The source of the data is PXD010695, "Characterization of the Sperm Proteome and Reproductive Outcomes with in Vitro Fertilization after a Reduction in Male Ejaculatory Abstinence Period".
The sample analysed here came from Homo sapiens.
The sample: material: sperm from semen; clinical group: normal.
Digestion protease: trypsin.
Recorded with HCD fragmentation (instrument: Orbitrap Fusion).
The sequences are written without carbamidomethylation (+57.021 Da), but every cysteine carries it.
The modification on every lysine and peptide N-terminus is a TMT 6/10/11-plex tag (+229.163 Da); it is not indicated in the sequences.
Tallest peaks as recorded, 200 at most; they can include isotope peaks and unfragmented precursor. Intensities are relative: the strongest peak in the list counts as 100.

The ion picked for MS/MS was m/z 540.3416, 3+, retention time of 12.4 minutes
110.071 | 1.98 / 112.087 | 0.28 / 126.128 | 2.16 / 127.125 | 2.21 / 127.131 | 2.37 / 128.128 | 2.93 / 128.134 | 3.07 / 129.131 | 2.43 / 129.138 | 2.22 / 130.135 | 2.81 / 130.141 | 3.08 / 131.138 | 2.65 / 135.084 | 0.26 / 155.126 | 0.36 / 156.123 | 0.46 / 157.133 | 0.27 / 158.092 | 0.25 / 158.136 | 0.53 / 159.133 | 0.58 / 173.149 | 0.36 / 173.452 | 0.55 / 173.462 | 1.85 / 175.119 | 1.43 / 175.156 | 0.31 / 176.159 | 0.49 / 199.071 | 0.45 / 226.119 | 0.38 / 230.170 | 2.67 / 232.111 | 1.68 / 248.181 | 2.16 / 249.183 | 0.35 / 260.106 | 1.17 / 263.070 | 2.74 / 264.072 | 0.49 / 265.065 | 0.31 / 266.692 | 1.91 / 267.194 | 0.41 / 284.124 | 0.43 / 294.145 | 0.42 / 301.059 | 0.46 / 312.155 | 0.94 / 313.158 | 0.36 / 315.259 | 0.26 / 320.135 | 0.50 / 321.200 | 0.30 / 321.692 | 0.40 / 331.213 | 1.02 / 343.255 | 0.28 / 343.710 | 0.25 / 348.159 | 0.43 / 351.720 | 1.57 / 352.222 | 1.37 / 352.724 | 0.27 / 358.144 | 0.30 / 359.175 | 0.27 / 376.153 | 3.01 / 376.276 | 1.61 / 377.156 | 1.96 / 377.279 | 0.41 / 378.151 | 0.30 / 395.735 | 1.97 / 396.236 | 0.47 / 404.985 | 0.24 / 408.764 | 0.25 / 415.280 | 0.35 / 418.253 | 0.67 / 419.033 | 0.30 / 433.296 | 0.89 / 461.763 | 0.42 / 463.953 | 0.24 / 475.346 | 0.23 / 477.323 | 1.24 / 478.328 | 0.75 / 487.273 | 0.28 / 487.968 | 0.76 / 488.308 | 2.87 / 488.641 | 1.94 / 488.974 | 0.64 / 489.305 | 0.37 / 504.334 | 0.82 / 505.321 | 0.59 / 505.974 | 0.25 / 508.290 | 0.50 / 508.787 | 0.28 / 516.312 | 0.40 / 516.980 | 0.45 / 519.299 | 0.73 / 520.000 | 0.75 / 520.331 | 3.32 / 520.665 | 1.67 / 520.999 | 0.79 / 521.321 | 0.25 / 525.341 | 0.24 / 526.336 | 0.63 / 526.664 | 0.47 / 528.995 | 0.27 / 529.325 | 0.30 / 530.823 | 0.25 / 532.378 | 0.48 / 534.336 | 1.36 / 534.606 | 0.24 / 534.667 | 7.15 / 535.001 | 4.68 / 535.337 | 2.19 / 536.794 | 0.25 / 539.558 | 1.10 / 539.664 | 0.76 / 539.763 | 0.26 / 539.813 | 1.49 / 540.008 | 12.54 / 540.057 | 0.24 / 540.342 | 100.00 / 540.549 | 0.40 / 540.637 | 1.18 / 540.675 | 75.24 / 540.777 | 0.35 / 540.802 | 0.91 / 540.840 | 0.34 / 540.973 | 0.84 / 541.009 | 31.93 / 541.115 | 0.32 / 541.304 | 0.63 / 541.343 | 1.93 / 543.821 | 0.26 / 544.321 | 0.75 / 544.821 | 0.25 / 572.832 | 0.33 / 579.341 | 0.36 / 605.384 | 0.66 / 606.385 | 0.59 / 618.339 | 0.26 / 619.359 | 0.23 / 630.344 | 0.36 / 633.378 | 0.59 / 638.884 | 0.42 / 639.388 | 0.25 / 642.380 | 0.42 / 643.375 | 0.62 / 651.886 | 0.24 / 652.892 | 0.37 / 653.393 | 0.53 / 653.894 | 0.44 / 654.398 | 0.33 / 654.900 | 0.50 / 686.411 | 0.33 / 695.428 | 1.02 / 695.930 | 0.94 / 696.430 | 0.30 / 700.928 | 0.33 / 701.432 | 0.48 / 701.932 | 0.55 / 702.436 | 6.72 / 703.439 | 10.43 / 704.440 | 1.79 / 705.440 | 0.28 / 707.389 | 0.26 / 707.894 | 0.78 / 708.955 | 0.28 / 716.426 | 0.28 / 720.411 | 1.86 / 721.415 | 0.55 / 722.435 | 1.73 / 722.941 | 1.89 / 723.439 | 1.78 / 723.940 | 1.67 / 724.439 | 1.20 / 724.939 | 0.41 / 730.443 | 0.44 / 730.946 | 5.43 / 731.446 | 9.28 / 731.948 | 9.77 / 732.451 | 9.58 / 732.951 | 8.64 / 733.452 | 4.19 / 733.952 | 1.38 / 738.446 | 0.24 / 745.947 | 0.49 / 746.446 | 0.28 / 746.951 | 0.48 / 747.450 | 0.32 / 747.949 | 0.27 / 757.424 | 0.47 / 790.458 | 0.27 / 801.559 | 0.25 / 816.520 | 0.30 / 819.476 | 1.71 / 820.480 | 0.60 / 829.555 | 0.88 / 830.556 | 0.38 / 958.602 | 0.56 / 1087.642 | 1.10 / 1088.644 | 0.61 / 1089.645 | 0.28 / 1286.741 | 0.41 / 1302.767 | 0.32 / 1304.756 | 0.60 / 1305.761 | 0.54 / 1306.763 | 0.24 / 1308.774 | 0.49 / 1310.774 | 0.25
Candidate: LKEEEKR [uncertain]; alternatively IKEEEKR [uncertain]
Mass alone cannot separate the I and L versions.
Precursor neutral mass: 1618.003 Da
Peak identities for the first candidate:
mz,ion
112.09,R-NH3 immonium
126.13,tag reporter
127.13,tag reporter
127.13,tag reporter
128.13,tag reporter
128.13,tag reporter
129.13,tag reporter
129.14,tag reporter
130.14,tag reporter
130.14,tag reporter
131.14,tag reporter
158.09,y1-NH3
175.12,y1
230.17,whole tag
266.69,y2^2
267.19,y2^2 isotope
315.26,a1
331.21,y3^2
343.26,b1
395.74,y4^2
396.24,y4^2 isotope
415.28,b3^2
532.38,y2
534.34,precursor-H2O^3
534.67,precursor-NH3^3
535.00,precursor-NH3^3 isotope
535.34,precursor-NH3^3 2nd isotope
540.34,precursor^3
540.68,precursor^3 isotope
544.32,b5^2
544.82,b5^2 isotope
638.88,y6^2
639.39,y6^2 isotope
790.46,y4
801.56,a3
829.56,b3
830.56,b3 isotope
958.60,b4
1087.64,b5
1088.64,b5 isotope
1089.65,b5 2nd isotope